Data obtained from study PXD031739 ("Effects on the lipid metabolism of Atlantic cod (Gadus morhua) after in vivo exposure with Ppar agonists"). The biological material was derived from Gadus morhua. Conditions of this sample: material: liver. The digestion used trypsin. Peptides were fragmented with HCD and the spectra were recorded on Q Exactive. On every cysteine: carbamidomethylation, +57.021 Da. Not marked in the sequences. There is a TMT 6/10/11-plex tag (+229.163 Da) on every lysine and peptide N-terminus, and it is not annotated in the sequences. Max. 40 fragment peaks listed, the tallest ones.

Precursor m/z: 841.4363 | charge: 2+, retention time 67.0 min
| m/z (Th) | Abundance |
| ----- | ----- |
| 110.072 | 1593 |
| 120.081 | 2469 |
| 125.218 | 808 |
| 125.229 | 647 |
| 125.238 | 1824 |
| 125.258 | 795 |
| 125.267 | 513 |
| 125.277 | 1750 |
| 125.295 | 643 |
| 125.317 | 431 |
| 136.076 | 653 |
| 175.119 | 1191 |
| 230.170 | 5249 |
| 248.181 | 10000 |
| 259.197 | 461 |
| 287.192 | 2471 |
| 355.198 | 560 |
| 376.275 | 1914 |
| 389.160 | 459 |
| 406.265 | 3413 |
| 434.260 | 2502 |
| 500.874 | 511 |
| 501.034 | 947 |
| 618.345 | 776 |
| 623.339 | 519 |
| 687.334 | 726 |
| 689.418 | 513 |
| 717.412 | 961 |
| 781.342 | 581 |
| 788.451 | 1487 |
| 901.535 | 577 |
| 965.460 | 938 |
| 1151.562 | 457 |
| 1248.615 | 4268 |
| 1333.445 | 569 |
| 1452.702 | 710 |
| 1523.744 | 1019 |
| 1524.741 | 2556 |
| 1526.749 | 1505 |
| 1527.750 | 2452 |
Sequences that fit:
#1 GFPSVAINNFCAR	99%
Modified residues: only the fixed ones
Elemental formula: C72[13C]4H117N20[15N]O20S
Species: Gadus morhua
Neutral mass: 1680.858 Da
Peak labels: immonium F = 120.08; y1 = 175.12; tag ion = 230.17; a1 = 259.20; b1 = 287.19; internal-PSVA = 355.20; y3-17 = 389.16; a2 = 406.27; b2 = 434.26; b4 = 618.35; a5 = 689.42; b5 = 717.41; y6 = 781.34; b6 = 788.45; b7 = 901.54; y8 = 965.46; y10 = 1151.56; y11 = 1248.62